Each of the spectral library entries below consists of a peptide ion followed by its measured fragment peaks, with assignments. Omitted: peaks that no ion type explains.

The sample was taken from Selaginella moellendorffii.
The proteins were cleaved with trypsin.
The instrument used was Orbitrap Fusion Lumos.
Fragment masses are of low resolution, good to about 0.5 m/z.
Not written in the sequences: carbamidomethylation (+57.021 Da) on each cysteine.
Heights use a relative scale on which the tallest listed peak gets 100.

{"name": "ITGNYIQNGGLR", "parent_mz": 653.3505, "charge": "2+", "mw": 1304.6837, "productMz": [386.44, 516.51, 532.36, 597.01, 757.55, 758.56, 920.75, 961.72, 962.77, 1091.84], "ab": [26, 37, 24, 66, 100, 30, 37, 51, 23, 48], "annotation": ["b4+", "y5+", "b5-NH3+", "y11++", "y7+", "y7+ M+1", "y8+", "b9+", "b9+ M+1", "y10+"]}
Confidence: 99%

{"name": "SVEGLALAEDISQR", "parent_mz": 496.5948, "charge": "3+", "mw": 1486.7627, "productMz": [187.12, 252.23, 303.28, 316.33, 335.85, 371.25, 374.31, 390.28, 391.29, 409.92, 435.96, 466.55, 468.39, 484.35, 486.35, 503.48, 504.41, 539.53, 550.04, 557.30, 586.87, 593.61, 618.45, 619.47, 651.66, 670.52, 671.53, 723.52, 729.53, 741.60, 747.53, 748.64, 818.64, 819.74, 870.58, 985.73, 986.76], "ab": [5, 5, 11, 6, 11, 29, 19, 75, 12, 26, 17, 17, 11, 5, 48, 15, 5, 6, 47, 24, 12, 27, 43, 8, 100, 35, 9, 8, 7, 13, 36, 13, 11, 5, 6, 32, 18], "annotation": ["b2+", "y4++", "y2+", "b3+", "b7++", "b8++", "y6++", "y3+", "y3+ M+1", "y7++", "b9++", "y8++", "b5-H2O+", "b10-H2O++", "b5+", "y4+", "y4+ M+1", "b6-H2O+", "b11++", "b6+", "y11++", "b12++", "y5+", "y5+ M+1", "y12++", "b7+", "b7+ M+1", "b8-H2O+", "y6-H2O+", "b8+", "y6+", "y6+ M+1", "y7+", "y7+ M+1", "b9+", "b10+", "b10+ M+1"]}
Confidence: 99%